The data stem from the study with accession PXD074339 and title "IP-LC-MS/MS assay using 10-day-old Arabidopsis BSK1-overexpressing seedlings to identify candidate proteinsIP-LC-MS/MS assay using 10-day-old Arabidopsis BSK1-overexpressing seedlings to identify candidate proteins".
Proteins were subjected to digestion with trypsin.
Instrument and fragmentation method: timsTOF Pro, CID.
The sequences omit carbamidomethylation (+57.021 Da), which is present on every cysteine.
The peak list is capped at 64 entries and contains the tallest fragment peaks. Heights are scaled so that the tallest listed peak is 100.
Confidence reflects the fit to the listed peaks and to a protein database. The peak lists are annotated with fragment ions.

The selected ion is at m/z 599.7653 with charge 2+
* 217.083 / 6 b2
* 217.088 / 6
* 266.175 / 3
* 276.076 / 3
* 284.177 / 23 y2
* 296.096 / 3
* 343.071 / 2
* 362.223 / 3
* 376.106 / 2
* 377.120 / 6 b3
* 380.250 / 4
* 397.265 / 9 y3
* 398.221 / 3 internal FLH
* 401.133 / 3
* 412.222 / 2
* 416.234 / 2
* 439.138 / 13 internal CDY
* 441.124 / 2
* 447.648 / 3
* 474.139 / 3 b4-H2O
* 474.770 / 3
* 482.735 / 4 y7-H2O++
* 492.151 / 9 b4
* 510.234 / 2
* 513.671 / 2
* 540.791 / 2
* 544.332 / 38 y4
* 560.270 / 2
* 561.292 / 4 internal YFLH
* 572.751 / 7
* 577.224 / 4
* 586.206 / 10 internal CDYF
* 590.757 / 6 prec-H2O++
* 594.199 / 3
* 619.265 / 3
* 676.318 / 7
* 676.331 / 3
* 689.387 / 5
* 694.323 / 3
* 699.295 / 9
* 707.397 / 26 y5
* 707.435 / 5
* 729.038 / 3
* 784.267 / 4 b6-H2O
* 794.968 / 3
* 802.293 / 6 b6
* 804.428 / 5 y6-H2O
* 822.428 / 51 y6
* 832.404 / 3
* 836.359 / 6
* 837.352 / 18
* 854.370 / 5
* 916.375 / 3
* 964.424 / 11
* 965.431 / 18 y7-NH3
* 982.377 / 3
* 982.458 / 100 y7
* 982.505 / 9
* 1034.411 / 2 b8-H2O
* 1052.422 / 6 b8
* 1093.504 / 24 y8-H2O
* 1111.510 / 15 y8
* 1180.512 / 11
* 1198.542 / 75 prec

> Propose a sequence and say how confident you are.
{"SECDYFLHK": "secure"}